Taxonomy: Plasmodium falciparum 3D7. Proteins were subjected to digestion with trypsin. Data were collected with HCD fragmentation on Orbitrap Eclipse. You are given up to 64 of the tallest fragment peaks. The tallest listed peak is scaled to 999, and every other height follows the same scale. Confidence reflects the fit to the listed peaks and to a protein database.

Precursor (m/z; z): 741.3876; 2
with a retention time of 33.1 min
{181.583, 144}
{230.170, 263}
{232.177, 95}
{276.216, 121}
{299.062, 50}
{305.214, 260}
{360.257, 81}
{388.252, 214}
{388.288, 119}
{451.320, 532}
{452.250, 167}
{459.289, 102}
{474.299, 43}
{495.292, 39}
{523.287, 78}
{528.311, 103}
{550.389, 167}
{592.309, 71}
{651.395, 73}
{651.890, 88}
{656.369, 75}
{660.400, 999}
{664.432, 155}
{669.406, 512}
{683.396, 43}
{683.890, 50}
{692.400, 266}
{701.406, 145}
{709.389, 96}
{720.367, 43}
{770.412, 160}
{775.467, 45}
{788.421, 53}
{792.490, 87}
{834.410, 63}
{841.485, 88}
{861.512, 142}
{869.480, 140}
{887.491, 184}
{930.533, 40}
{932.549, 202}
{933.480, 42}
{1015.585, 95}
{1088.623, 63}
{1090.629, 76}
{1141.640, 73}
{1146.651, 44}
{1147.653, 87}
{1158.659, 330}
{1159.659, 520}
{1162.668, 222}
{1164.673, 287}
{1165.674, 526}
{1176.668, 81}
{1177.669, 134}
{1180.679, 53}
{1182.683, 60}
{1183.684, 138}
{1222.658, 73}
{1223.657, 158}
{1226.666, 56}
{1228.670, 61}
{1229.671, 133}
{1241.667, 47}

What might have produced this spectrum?
[+304.2071]-M[+15.9949]AS[+79.9663]QNVK[+304.2071]
Chance of being right: 99%
Other possibilities: nothing close

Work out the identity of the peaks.
305.214 is intact tag | 451.320 is y1 | 452.250 is b1 | 459.289 is b2-CH4SO | 495.292 is a2 | 523.287 is b2 | 550.389 is y2 | 592.309 is b3-H3PO4 | 664.432 is y3 | 692.400 is p-H3PO4²⁺ | 709.389 is p-CH4SO²⁺ | 720.367 is b4-H3PO4 | 775.467 is y4-NH3 | 792.490 is y4 | 834.410 is b5-H3PO4 | 861.512 is y5-H3PO4 | 932.549 is y6-H3PO4 | 933.480 is b6-H3PO4

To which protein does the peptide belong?
Uncharacterized protein (PF3D7_0411800, Q9U0H2), residues 559 to 565.

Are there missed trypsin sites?
No missed cleavages.

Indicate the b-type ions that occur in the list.
b1 and b2.